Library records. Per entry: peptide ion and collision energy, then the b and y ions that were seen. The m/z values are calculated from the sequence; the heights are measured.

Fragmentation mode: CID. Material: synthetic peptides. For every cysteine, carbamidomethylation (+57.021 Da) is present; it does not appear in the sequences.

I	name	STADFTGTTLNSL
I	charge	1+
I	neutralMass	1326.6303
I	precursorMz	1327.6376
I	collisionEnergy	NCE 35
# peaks
Peak: 1196.543 / 100 = b12
Peak: 1109.511 / 49 = b11
Peak: 995.468 / 48 = b10
Peak: 806.425 / 22 = y8
Peak: 882.384 / 21 = b9
Peak: 953.494 / 20 = y9
Peak: 705.378 / 15 = y7
Peak: 781.336 / 15 = b8
Peak: 1068.521 / 13 = y10
Peak: 1139.558 / 10 = y11
Peak: 623.267 / 4 = b6
Peak: 648.356 / 4 = y6
Peak: 547.309 / 3 = y5
Peak: 680.289 / 3 = b7
Peak: 446.261 / 1 = y4
Peak: 522.219 / 1 = b5

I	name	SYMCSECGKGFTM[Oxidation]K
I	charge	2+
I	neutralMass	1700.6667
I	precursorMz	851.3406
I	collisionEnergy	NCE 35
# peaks
Peak: 726.293 / 100 = y12²⁺
Peak: 599.286 / 72 = y5
Peak: 1160.417 / 72 = b10
Peak: 944.433 / 57 = y8
Peak: 660.773 / 40 = y11²⁺
Peak: 807.825 / 37 = y13²⁺
Peak: 1307.485 / 35 = b11
Peak: 784.402 / 34 = y7
Peak: 1073.475 / 30 = y9
Peak: 1320.538 / 30 = y11
Peak: 629.206 / 29 = b5
Peak: 1103.396 / 27 = b9
Peak: 542.174 / 20 = b4
Peak: 758.248 / 20 = b6
Peak: 1408.533 / 20 = b12
Peak: 727.381 / 19 = y6
Peak: 395.196 / 14 = y3
Peak: 580.757 / 13 = y10²⁺
Peak: 1451.579 / 13 = y12
Peak: 1555.568 / 12 = b13
Peak: 704.770 / 10 = b12²⁺
Peak: 778.288 / 8 = b13²⁺
Peak: 918.279 / 8 = b7
Peak: 251.103 / 7 = b2
Peak: 294.148 / 6 = y2
Peak: 382.143 / 6 = b3
Peak: 537.241 / 6 = y9²⁺
Peak: 552.201 / 4 = b9²⁺
Peak: 654.246 / 4 = b11²⁺
Peak: 975.300 / 2 = b8
Peak: 472.720 / 1 = y8²⁺

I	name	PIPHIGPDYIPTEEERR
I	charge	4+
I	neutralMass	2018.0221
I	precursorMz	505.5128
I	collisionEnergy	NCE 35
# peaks
Peak: 603.636 / 100 = y15³⁺
Peak: 731.352 / 16 = y12²⁺
Peak: 468.897 / 11 = y11³⁺
Peak: 787.894 / 11 = y13²⁺
Peak: 702.841 / 9 = y11²⁺
Peak: 458.728 / 7 = y7²⁺
Peak: 571.285 / 6 = y14³⁺
Peak: 596.801 / 6 = y9²⁺
Peak: 445.256 / 4 = b4
Peak: 211.144 / 3 = b2
Peak: 487.904 / 3 = y12³⁺
Peak: 641.330 / 3 = y16³⁺
Peak: 308.197 / 1 = b3
Peak: 515.270 / 1 = y8²⁺
Peak: 558.340 / 1 = b5
Peak: 615.361 / 1 = b6
Peak: 654.315 / 1 = y10²⁺

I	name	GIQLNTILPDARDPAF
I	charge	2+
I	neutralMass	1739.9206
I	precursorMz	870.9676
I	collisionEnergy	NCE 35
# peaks
Peak: 888.421 / 100 = y8
Peak: 1001.505 / 53 = y9
Peak: 853.514 / 40 = b8
Peak: 788.428 / 23 = b15²⁺
Peak: 676.341 / 19 = y6
Peak: 740.430 / 13 = b7
Peak: 1114.589 / 11 = y10
Peak: 605.304 / 8 = y5
Peak: 1407.759 / 8 = b13
Peak: 1215.637 / 7 = y11
Peak: 1292.732 / 7 = b12
Peak: 1329.680 / 6 = y12
Peak: 627.346 / 5 = b6
Peak: 785.915 / 5 = y14²⁺
Peak: 791.368 / 5 = y7
Peak: 1136.631 / 5 = b11
Peak: 334.176 / 3 = y3
Peak: 449.203 / 3 = y4
Peak: 1442.764 / 3 = y13
Peak: 299.171 / 2 = b3
Peak: 412.255 / 2 = b4
Peak: 526.298 / 2 = b5
Peak: 608.322 / 2 = y11²⁺
Peak: 704.383 / 2 = b13²⁺
Peak: 721.886 / 2 = y13²⁺
Peak: 752.910 / 2 = b14²⁺
Peak: 842.457 / 2 = y15²⁺
Peak: 950.567 / 2 = b9
Peak: 665.344 / 1 = y12²⁺
Peak: 1065.594 / 1 = b10

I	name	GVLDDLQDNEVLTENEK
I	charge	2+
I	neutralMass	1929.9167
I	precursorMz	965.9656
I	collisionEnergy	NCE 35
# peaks
Peak: 733.373 / 100 = y6
Peak: 620.289 / 97 = y5
Peak: 1190.554 / 51 = y10
Peak: 1311.643 / 45 = b12
Peak: 1318.612 / 40 = y11
Peak: 1198.559 / 38 = b11
Peak: 832.441 / 37 = y7
Peak: 887.921 / 36 = y15²⁺
Peak: 519.241 / 26 = y4
Peak: 1075.527 / 25 = y9
Peak: 390.198 / 22 = y3
Peak: 1099.490 / 17 = b10
Peak: 741.378 / 15 = b7
Peak: 856.405 / 15 = b8
Peak: 1541.733 / 15 = b14
Peak: 613.319 / 13 = b6
Peak: 1412.690 / 13 = b13
Peak: 1431.696 / 13 = y12
Peak: 1546.723 / 11 = y13
Peak: 716.352 / 8 = y12²⁺
Peak: 500.235 / 7 = b5
Peak: 1661.750 / 7 = y14
Peak: 831.379 / 6 = y14²⁺
Peak: 385.208 / 5 = b4
Peak: 595.780 / 5 = y10²⁺
Peak: 1784.818 / 5 = b16
Peak: 1655.776 / 4 = b15
Peak: 937.455 / 3 = y16²⁺
Peak: 773.865 / 2 = y13²⁺
Peak: 970.448 / 2 = b9
Peak: 659.810 / 1 = y11²⁺

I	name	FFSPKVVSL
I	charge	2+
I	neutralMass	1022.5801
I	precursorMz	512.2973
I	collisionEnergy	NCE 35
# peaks
Peak: 729.451 / 100 = y7
Peak: 295.144 / 60 = b2
Peak: 642.419 / 28 = y6
Peak: 382.176 / 22 = b3
Peak: 805.461 / 22 = b7
Peak: 219.134 / 17 = y2
Peak: 892.493 / 10 = b8
Peak: 446.750 / 6 = b8²⁺
Peak: 365.229 / 4 = y7²⁺
Peak: 706.392 / 4 = b6
Peak: 438.763 / 3 = y8²⁺
Peak: 876.519 / 3 = y8
Peak: 318.202 / 1 = y3
Peak: 353.700 / 1 = b6²⁺

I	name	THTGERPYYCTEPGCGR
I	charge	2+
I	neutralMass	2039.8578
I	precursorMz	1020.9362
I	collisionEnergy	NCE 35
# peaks
Peak: 546.245 / 100 = y5
Peak: 1495.627 / 81 = b12
Peak: 1359.546 / 47 = y11
Peak: 758.327 / 37 = y12²⁺
Peak: 682.327 / 16 = b6
Peak: 970.412 / 11 = y16²⁺
Peak: 901.883 / 9 = y15²⁺
Peak: 936.366 / 8 = y8
Peak: 851.359 / 6 = y14²⁺
Peak: 1099.430 / 6 = y9
Peak: 776.336 / 5 = y7
Peak: 1105.506 / 5 = b9
Peak: 526.226 / 4 = b5
Peak: 675.288 / 4 = y6
Peak: 683.796 / 4 = b11²⁺
Peak: 942.443 / 4 = b8
Peak: 1866.753 / 4 = b16
Peak: 1366.584 / 3 = b11
Peak: 340.162 / 2 = b3
Peak: 680.276 / 2 = y11²⁺
Peak: 1262.493 / 2 = y10
Peak: 1265.537 / 2 = b10
Peak: 1515.647 / 2 = y12
Peak: 449.193 / 1 = y4
Peak: 748.317 / 1 = b12²⁺
Peak: 825.354 / 1 = b14²⁺
Peak: 933.880 / 1 = b16²⁺
Peak: 1649.701 / 1 = b14

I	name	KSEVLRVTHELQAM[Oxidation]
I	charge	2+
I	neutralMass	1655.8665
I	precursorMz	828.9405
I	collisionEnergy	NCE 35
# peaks
Peak: 746.418 / 100 = b13²⁺
Peak: 710.899 / 77 = b12²⁺
Peak: 1179.648 / 22 = b10
Peak: 764.893 / 19 = y13²⁺
Peak: 1292.732 / 19 = b11
Peak: 1050.605 / 18 = b9
Peak: 646.870 / 16 = b11²⁺
Peak: 744.334 / 13 = y6
Peak: 913.547 / 13 = b8
Peak: 812.499 / 12 = b7
Peak: 590.328 / 6 = b10²⁺
Peak: 713.430 / 6 = b6
Peak: 478.233 / 5 = y4
Peak: 845.382 / 5 = y7
Peak: 607.276 / 4 = y5
Peak: 1100.552 / 4 = y9
Peak: 1420.791 / 4 = b12
Peak: 365.149 / 3 = y3
Peak: 525.806 / 3 = b9²⁺
Peak: 721.377 / 3 = y12²⁺
Peak: 944.451 / 3 = y8
Peak: 1213.636 / 3 = y10
Peak: 1312.704 / 1 = y11

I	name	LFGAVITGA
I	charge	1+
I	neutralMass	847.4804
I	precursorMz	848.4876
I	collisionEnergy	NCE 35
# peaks
Peak: 601.371 / 100 = b6
Peak: 702.419 / 65 = b7
Peak: 488.287 / 64 = b5
Peak: 759.440 / 56 = b8
Peak: 460.277 / 26 = y5
Peak: 389.218 / 9 = b4
Peak: 361.208 / 8 = y4
Peak: 588.335 / 8 = y7
Peak: 735.404 / 3 = y8
Peak: 318.181 / 2 = b3

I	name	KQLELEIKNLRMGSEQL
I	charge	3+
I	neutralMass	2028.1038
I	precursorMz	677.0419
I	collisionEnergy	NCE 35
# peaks
Peak: 951.012 / 100 = y16²⁺
Peak: 885.483 / 51 = b15²⁺
Peak: 644.856 / 46 = y11²⁺
Peak: 949.512 / 42 = b16²⁺
Peak: 886.982 / 33 = y15²⁺
Peak: 741.414 / 21 = b6
Peak: 854.498 / 16 = b7
Peak: 1047.525 / 16 = y9
Peak: 765.919 / 12 = y13²⁺
Peak: 830.440 / 11 = y14²⁺
Peak: 820.398 / 10 = y7
Peak: 933.482 / 9 = y8
Peak: 612.372 / 7 = b5
Peak: 664.297 / 6 = y6
Peak: 777.445 / 6 = b13²⁺
Peak: 588.314 / 5 = y10²⁺
Peak: 982.593 / 5 = b8
Peak: 605.364 / 4 = b10²⁺
Peak: 260.160 / 3 = y2
Peak: 467.245 / 3 = y8²⁺
Peak: 524.266 / 3 = y9²⁺
Peak: 548.822 / 3 = b9²⁺
Peak: 683.414 / 3 = b11²⁺
Peak: 709.377 / 3 = y12²⁺
Peak: 748.935 / 3 = b12²⁺
Peak: 499.287 / 2 = b4
Peak: 533.257 / 2 = y5
Peak: 1175.620 / 2 = y10
Peak: 370.245 / 1 = b3
Peak: 371.211 / 1 = b6²⁺
Peak: 476.235 / 1 = y4
Peak: 491.800 / 1 = b8²⁺

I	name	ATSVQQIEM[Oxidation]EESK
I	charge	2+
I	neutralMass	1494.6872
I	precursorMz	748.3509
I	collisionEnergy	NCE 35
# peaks
Peak: 768.308 / 100 = y6
Peak: 1009.451 / 74 = y8
Peak: 1137.509 / 74 = y9
Peak: 662.308 / 68 = y11²⁺
Peak: 881.392 / 57 = y7
Peak: 639.265 / 38 = y5
Peak: 728.394 / 34 = b7
Peak: 569.258 / 28 = y9²⁺
Peak: 712.832 / 25 = y12²⁺
Peak: 492.230 / 23 = y4
Peak: 615.310 / 22 = b6
Peak: 1262.557 / 20 = b11
Peak: 487.251 / 17 = b5
Peak: 618.792 / 17 = y10²⁺
Peak: 857.436 / 14 = b8
Peak: 234.145 / 12 = y2
Peak: 363.187 / 11 = y3
Peak: 1004.472 / 11 = b9
Peak: 1133.514 / 11 = b10
Peak: 359.193 / 9 = b4
Peak: 1323.610 / 9 = y11
Peak: 1236.578 / 8 = y10
Peak: 1349.589 / 8 = b12
Peak: 441.200 / 6 = y7²⁺
Peak: 260.124 / 3 = b3
Peak: 505.229 / 3 = y8²⁺

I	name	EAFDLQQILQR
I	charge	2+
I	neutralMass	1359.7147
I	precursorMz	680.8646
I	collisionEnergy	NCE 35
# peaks
Peak: 416.262 / 100 = y3
Peak: 785.463 / 67 = y6
Peak: 657.404 / 65 = y5
Peak: 529.346 / 46 = y4
Peak: 303.178 / 44 = y2
Peak: 580.825 / 43 = y9²⁺
Peak: 945.468 / 36 = b8
Peak: 1058.552 / 30 = b9
Peak: 1013.574 / 25 = y8
Peak: 1186.610 / 21 = b10
Peak: 898.547 / 18 = y7
Peak: 576.266 / 16 = b5
Peak: 832.384 / 16 = b7
Peak: 704.325 / 15 = b6
Peak: 463.182 / 6 = b4
Peak: 1160.642 / 5 = y9
Peak: 348.155 / 3 = b3
Peak: 507.291 / 3 = y8²⁺
Peak: 449.777 / 2 = y7²⁺
Peak: 616.343 / 2 = y10²⁺

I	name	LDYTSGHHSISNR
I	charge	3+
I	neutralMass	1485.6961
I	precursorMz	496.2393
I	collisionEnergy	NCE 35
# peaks
Peak: 629.800 / 100 = y11²⁺
Peak: 687.313 / 36 = y12²⁺
Peak: 548.268 / 18 = y10²⁺
Peak: 489.278 / 16 = y4
Peak: 229.118 / 12 = b2
Peak: 454.228 / 7 = y8²⁺
Peak: 576.310 / 6 = y5
Peak: 713.369 / 4 = y6
Peak: 376.194 / 3 = y3
Peak: 392.182 / 3 = b3
Peak: 425.718 / 3 = y7²⁺
Peak: 357.188 / 2 = y6²⁺
Peak: 456.204 / 1 = b8²⁺

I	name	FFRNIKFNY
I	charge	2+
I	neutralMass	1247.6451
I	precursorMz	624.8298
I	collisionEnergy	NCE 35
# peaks
Peak: 443.193 / 100 = y3
Peak: 534.293 / 77 = b8²⁺
Peak: 806.467 / 77 = b6
Peak: 678.372 / 54 = b5
Peak: 953.536 / 38 = b7
Peak: 477.271 / 37 = b7²⁺
Peak: 954.516 / 20 = y7
Peak: 296.124 / 17 = y2
Peak: 565.288 / 17 = b4
Peak: 571.287 / 16 = y4
Peak: 451.245 / 12 = b3
Peak: 1067.578 / 8 = b8
Peak: 295.144 / 7 = b2
Peak: 798.414 / 7 = y6
Peak: 403.737 / 6 = b6²⁺
Peak: 182.081 / 5 = y1
Peak: 684.372 / 5 = y5
Peak: 477.761 / 3 = y7²⁺
Peak: 283.148 / 2 = b4²⁺
Peak: 286.147 / 1 = y4²⁺
Peak: 342.689 / 1 = y5²⁺